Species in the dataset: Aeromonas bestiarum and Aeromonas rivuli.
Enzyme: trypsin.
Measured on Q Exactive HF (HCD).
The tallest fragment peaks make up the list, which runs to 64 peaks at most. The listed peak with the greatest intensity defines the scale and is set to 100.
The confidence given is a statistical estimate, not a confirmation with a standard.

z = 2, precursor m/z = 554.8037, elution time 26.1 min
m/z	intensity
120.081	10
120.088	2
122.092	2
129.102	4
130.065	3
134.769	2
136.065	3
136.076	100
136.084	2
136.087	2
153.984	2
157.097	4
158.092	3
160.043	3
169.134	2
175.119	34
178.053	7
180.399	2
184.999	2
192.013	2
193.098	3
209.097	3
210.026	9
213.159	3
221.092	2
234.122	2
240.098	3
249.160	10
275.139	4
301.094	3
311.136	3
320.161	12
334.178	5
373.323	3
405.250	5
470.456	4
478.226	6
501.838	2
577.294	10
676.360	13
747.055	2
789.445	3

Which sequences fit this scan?
#1 VGYIVVSTDR, 99%

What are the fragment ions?
a2 (129.10); Y immonium (136.08); b2 (157.10); y1-NH3 (158.09); y1 (175.12); int. GY-CO (193.10); int. IV (213.16); int. GY (221.09); b3 (320.16); int. GYI (334.18); y4 (478.23); y5 (577.29); y6 (676.36); y7 (789.45)

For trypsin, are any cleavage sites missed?
Zero missed sites.

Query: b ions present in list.
b2 and b3.

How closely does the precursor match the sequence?
Taking 554.8035 as the calculated m/z, the error equals +0.4 ppm.